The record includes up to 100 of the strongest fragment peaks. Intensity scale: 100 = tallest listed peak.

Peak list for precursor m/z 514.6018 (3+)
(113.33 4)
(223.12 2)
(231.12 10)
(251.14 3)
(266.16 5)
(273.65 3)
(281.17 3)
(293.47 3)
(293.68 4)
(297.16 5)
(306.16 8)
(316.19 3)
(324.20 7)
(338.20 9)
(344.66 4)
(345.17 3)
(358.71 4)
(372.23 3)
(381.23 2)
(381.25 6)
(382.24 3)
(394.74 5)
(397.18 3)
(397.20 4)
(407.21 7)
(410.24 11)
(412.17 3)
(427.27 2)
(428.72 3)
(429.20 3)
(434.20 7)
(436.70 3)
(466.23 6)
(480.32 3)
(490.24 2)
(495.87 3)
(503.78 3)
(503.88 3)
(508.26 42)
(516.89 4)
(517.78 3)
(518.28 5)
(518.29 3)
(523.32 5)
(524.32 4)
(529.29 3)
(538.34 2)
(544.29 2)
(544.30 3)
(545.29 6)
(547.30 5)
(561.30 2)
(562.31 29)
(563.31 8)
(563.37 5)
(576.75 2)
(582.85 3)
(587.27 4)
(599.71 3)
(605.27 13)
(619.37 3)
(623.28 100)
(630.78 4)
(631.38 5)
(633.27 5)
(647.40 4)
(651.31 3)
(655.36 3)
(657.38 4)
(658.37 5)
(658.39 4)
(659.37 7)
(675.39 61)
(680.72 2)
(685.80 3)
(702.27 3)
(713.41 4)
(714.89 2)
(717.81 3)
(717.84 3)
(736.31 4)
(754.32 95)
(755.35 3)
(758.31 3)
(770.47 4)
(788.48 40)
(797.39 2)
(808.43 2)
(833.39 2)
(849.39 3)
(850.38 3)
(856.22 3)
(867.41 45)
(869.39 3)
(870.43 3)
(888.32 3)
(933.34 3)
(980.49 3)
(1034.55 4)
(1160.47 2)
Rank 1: KHPQALLMDTTMR
Chance of being right: 0.99
PTMs: none
Calculated monoisotopic mass: 1540.7854 Da
Error: -1.2 ppm
Bonds covered: 8 of 12
Peak assignments: [(266.16, "b2"), (297.16, "internal PQA"), (306.16, "y2"), (338.20, "b6²⁺"), (394.74, "b7²⁺"), (407.21, "y3"), (410.24, "internal PQAL"), (434.20, "y7²⁺"), (490.24, "y4-H2O"), (508.26, "y4"), (517.78, "b9²⁺"), (523.32, "internal PQALL"), (544.30, "b5-H2O"), (545.29, "b5-NH3"), (562.31, "b5"), (605.27, "y5-H2O"), (623.28, "y5"), (647.40, "a6"), (657.38, "b6-H2O"), (658.37, "b6-NH3"), (675.39, "b6"), (736.31, "y6-H2O"), (754.32, "y6"), (770.47, "b7-H2O"), (788.48, "b7"), (849.39, "y7-H2O"), (850.38, "y7-NH3"), (867.41, "y7"), (980.49, "y8"), (1034.55, "b9")]

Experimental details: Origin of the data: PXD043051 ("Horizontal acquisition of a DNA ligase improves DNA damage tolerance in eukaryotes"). The biological material was derived from Adineta vaga. The sample: material: whole animal soluble protein extract. The proteins underwent trypsin digestion. The spectra were recorded on timsTOF Pro.